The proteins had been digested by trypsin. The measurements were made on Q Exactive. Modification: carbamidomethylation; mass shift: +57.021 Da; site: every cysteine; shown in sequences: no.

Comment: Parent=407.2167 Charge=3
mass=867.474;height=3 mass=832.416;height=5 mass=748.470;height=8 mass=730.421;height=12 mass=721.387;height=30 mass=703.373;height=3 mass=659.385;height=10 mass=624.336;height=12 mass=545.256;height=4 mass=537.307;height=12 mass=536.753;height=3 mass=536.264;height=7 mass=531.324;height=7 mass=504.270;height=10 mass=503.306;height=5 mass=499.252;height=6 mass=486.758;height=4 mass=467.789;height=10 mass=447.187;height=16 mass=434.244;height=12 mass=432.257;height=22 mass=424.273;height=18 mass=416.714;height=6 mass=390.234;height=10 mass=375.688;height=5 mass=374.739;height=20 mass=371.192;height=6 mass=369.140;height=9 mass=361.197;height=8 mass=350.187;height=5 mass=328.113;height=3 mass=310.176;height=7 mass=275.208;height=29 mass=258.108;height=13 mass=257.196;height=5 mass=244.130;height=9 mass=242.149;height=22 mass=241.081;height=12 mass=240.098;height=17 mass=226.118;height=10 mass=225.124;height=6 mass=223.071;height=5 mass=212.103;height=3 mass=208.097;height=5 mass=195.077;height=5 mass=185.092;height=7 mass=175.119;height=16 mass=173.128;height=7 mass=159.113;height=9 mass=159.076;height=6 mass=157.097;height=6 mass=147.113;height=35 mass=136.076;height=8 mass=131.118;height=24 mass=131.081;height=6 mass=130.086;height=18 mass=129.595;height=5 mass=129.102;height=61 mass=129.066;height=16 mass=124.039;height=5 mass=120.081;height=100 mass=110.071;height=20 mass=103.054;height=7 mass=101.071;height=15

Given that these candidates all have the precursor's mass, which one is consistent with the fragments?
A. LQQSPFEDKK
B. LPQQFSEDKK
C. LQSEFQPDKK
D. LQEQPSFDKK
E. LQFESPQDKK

D, peptide LQEQPSFDKK. Matching the b and y ions to the spectrum gives 4 for A, 3 for B, 4 for C, 10 for D and 4 for E.

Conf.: 99%
Annotated peaks: 101.071 is immonium Q, 120.081 is immonium F, 129.102 is y1-H2O, 129.595 is y2-NH3(2+), 130.086 is y1-NH3, 147.113 is y1, 225.124 is b2-NH3, 242.149 is b2, 257.196 is y2-H2O, 275.208 is y2, 361.197 is y6(2+), 371.192 is b3, 390.234 is y3, 416.714 is y7-NH3(2+), 447.187 is PSFD internal, 499.252 is b4, 537.307 is y4, 624.336 is y5, 703.373 is y6-H2O, 721.387 is y6, 832.416 is y7-NH3
Looks chimeric with: FGM(+15.99)HAQVGTVR, charge 3, m/z 406.87; its peaks: 175.119 is y1, 432.257 is y4, 531.324 is y5, 659.385 is y6, 730.421 is y7, 867.474 is y8